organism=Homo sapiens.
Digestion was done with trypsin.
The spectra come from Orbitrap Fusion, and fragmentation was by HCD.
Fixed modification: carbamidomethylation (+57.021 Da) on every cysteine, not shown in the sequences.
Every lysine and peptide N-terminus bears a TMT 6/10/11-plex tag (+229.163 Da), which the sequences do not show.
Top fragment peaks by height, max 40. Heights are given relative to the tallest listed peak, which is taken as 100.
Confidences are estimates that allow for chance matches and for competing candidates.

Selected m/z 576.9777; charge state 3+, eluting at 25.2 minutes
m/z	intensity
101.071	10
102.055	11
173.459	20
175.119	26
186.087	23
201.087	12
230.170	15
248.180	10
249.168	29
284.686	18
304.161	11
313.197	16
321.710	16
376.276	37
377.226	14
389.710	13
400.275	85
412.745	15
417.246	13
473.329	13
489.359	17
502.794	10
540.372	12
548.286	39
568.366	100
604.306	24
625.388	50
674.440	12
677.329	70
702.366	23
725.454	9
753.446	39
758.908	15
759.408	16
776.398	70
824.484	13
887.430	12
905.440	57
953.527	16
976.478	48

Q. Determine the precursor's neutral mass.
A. 1727.911 Da, found by subtracting 1.00728 from the m/z and multiplying the difference by 3.

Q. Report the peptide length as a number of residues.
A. The peptide has 14 residues.

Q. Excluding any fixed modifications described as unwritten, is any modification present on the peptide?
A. No, nothing to report.

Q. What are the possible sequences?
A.
  GLPAGQAEVEMIER (0.99)

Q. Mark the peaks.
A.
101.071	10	immonium Q
102.055	11	immonium E
173.459	20	?
175.119	26	y1
186.087	23	internal GQ
201.087	12	internal AE
230.170	15	cleaved tag
248.180	10	?
249.168	29	?
284.686	18	?
304.161	11	y2
313.197	16	?
321.710	16	?
376.276	37	?
377.226	14	?
389.710	13	?
400.275	85	b2
412.745	15	?
417.246	13	y3
473.329	13	?
489.359	17	?
502.794	10	?
540.372	12	a4
548.286	39	y4
568.366	100	b4
604.306	24	?
625.388	50	b5
674.440	12	?
677.329	70	y5
702.366	23	?
725.454	9	a6
753.446	39	b6
758.908	15	?
759.408	16	?
776.398	70	y6
824.484	13	b7
887.430	12	y7-H2O
905.440	57	y7
953.527	16	b8
976.478	48	y8